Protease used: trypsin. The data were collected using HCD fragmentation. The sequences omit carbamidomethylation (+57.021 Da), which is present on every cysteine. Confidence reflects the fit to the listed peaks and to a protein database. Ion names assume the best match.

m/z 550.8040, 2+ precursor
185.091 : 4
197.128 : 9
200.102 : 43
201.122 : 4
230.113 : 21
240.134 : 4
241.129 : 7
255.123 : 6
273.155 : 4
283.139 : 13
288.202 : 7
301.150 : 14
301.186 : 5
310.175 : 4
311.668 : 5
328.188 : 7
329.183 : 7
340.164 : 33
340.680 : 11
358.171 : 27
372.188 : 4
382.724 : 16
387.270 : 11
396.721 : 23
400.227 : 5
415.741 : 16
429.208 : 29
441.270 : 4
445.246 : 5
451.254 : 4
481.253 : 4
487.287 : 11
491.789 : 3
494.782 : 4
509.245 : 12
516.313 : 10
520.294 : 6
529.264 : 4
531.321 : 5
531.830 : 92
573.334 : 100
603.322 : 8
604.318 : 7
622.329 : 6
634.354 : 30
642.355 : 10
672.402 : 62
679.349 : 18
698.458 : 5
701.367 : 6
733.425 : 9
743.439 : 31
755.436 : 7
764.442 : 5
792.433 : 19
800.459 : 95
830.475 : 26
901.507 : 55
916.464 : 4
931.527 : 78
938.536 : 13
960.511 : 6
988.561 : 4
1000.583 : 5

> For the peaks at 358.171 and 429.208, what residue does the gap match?
The residue mass of alanine (A) is 71.037, which matches the gap of 71.037.

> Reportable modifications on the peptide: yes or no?
Yes, it bears carbamylation on the N-terminus.

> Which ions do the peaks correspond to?
b2 (200.10); internal-VT (201.12); internal-TGA (230.11); a3 (273.16); b3-H2O (283.14); y2 (288.20); b3 (301.15); y6-NH3²⁺ (328.19); internal-VTGA (329.18); b4-H2O (340.16); b4 (358.17); y3 (387.27); b5 (429.21); y9²⁺ (451.25); y10-H2O²⁺ (491.79); y4 (516.31); y5 (573.33); y6 (672.40); y7 (743.44); y8 (800.46); y9 (901.51); y10 (1000.58)

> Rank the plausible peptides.
[Carbamyl]-GVTGAVGEVLR
ID confidence: 0.99
Also possible: none close